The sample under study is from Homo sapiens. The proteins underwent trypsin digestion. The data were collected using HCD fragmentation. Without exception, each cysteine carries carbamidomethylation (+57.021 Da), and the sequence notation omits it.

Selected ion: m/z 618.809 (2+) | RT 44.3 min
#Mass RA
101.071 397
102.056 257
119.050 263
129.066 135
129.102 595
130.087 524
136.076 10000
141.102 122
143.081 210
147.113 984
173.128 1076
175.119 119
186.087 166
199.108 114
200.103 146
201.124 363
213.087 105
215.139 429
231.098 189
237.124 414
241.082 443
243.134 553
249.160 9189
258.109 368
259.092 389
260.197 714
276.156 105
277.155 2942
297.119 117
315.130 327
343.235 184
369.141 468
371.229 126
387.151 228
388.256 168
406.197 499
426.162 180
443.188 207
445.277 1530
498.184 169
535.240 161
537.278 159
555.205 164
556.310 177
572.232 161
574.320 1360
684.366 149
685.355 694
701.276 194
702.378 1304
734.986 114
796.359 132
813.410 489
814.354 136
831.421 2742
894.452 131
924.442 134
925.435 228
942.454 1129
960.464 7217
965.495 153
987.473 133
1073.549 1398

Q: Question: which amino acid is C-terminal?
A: That is lysine (K).

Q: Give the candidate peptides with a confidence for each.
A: YLEQ(deam)QEGQLK, 99%

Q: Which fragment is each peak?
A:
| m/z | ion |
|---|---|
| 136.076 | immonium Y |
| 249.160 | a2 |
| 960.464 | y8 |
| 277.155 | b2 |
| 831.421 | y7 |
| 445.277 | y4 |
| 1073.549 | y9 |
| 574.320 | y5 |
| 702.378 | y6 |
| 942.454 | y8-H2O |
| 147.113 | y1 |
| 260.197 | y2 |
| 685.355 | y6-NH3 |
| 129.102 | y1-H2O |
| 243.134 | int LE |
| 130.087 | y1-NH3 |
| 406.197 | b3 |
| 813.410 | y7-H2O |
| 369.141 | int EQ(deam)Q-H2O |
| 241.082 | int EQ(deam)-H2O |
| 215.139 | int LE-CO |
| 101.071 | immonium Q |
| 259.092 | int EQ(deam) |
| 258.109 | int Q(deam)Q |
| 315.130 | int QEG |
| 102.056 | immonium E |
| 387.151 | int EQ(deam)Q |
| 443.188 | int QEGQ |
| 231.098 | int EQ(deam)-CO |
| 556.310 | y5-H2O |
| 388.256 | y3 |
| 186.087 | int GQ |
| 535.240 | b4 |
| 537.278 | y9++ |
| 684.366 | y6-H2O |
| 371.229 | y3-NH3 |
| 297.119 | int QEG-H2O |

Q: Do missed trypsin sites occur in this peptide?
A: No missed cleavages.

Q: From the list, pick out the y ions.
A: y1, y2, y3, y4, y5, y6, y7, y8 and y9.